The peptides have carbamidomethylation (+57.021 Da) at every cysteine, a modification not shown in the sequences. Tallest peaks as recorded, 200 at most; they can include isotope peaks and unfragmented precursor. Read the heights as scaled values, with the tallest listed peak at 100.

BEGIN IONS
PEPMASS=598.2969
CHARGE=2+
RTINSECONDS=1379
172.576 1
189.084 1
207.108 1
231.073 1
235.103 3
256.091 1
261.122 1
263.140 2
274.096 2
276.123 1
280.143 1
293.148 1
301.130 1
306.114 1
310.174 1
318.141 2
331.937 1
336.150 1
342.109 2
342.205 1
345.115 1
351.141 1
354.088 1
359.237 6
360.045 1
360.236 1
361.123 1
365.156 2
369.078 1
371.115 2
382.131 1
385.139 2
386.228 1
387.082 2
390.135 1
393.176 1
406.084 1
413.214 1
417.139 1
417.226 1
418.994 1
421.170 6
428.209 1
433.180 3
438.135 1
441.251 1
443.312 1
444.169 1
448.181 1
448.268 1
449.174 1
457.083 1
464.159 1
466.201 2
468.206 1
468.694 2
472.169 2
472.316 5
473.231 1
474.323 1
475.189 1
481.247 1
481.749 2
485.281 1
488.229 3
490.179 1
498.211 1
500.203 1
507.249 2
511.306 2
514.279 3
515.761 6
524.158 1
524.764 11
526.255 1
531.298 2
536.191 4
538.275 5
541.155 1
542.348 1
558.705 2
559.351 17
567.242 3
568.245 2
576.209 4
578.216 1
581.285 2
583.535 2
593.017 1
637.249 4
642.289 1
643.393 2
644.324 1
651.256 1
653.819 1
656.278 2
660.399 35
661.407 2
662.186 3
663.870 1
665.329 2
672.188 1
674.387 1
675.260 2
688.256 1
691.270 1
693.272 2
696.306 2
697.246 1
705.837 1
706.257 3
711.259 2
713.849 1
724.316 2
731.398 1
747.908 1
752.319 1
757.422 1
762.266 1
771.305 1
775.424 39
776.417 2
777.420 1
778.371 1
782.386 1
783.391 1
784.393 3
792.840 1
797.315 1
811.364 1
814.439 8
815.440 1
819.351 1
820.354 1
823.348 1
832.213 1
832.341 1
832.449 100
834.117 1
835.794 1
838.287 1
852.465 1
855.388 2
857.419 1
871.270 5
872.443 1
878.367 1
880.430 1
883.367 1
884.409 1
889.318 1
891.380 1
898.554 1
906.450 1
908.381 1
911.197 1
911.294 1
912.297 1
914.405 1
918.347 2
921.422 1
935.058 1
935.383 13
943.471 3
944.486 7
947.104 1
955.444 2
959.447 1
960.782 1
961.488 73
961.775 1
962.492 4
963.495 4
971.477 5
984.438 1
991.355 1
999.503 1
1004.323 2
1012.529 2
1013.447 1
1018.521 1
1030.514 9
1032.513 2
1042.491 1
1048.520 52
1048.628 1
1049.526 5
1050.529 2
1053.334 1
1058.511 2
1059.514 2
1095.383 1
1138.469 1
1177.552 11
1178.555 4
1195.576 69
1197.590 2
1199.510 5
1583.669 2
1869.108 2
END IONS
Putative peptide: FSEGDTSIALR
Assignment confidence: 99%
Other candidates: none close
Mods: none
Theoretical neutral mass: 1194.5881 Da
Share of listed intensity explained: 56%
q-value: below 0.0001
Order not fixed by the main ion series: A9-R11
Fragment matches: 832.449 y8; 961.488 y9; 1048.520 y10; 775.424 y7; 660.399 y6; 559.351 y5; 524.764 y10++; 1030.514 y10-H2O; 814.439 y8-H2O; 421.170 b4; 359.237 y3; 515.761 y10-H2O++; 1049.526 y10 isotope; 472.316 y4; 962.492 y9 isotope; 536.191 b5; 963.495 y9 2nd isotope; 637.249 b6; 706.257 b7-H2O; 943.471 y9-H2O; 235.103 b2; 661.407 y6 isotope; 1050.529 y10 2nd isotope; 819.351 b8-H2O; 207.108 a2; 189.084 internal TS; 393.176 a4; 481.247 y9++; 757.422 y7-H2O; 815.440 y8-H2O isotope; 820.354 b8-H2O isotope; 336.150 a3

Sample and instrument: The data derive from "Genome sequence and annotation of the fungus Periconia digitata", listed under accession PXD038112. organism=Periconia digitata. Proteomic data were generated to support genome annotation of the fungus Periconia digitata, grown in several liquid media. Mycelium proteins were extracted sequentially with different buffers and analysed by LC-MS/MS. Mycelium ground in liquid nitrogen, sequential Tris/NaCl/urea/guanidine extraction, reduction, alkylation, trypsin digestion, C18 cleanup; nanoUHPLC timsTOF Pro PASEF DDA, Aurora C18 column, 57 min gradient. Experimental condition: strain: Y3 (CNCM I-4278); material: mycelium. The digesting enzyme was trypsin. These spectra were measured on timsTOF Pro.